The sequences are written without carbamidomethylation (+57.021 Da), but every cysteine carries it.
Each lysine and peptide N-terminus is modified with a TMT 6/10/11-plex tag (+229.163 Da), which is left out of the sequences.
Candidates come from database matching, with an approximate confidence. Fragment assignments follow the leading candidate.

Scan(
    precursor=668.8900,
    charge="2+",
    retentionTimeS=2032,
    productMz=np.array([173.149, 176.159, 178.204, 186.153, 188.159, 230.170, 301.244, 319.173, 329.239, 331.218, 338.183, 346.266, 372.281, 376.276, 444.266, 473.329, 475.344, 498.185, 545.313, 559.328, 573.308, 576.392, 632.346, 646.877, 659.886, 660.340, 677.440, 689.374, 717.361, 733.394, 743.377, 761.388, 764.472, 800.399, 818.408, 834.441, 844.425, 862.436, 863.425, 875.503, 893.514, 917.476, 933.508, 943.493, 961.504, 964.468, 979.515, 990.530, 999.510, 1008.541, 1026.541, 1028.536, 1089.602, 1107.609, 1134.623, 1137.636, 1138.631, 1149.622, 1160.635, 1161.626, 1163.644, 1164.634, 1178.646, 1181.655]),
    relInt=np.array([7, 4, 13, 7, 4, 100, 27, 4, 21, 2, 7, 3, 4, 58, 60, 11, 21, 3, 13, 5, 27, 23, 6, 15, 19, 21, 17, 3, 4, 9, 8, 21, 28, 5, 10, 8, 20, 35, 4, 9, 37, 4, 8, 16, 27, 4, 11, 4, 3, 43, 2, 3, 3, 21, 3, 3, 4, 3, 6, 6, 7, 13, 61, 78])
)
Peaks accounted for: 230.170 [whole tag], 444.266 [b2], 376.276 [y1], 1008.541 [y7], 893.514 [y6], 862.436 [b6], 764.472 [y5], 301.244 [a1], 573.308 [b3], 961.504 [b7], 576.392 [y3], 329.239 [b1], 761.388 [b5], 475.344 [y2], 660.340 [b4], 844.425 [b6-H2O], 659.886 [p-H2O(2+)], 677.440 [y4], 943.493 [b7-H2O], 545.313 [a3], 733.394 [a5], 875.503 [y6-H2O], 834.441 [a6], 933.508 [a7], 743.377 [b5-H2O], 632.346 [a4], 990.530 [y7-H2O]
What it could be:
1. VDESTTVK (almost certain)
Modifications: only the fixed ones
Formula: C52[13C]8H103N11[15N]2O20
Error: +0.2 ppm
Observed mass: 1335.765 Da
Order not shown by the fragments: none

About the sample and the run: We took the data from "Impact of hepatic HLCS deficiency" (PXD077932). The sample comes from Mus musculus. Sample details: run type: fraction series; material: liver; genotype: Hlcs floxed; time: 24 h fasted; tmt mix: eGFP-injected control and iCre-injected Hlcs liver knockout; fraction: 16. Digestion protease: trypsin. Measured on Orbitrap Fusion Lumos (HCD).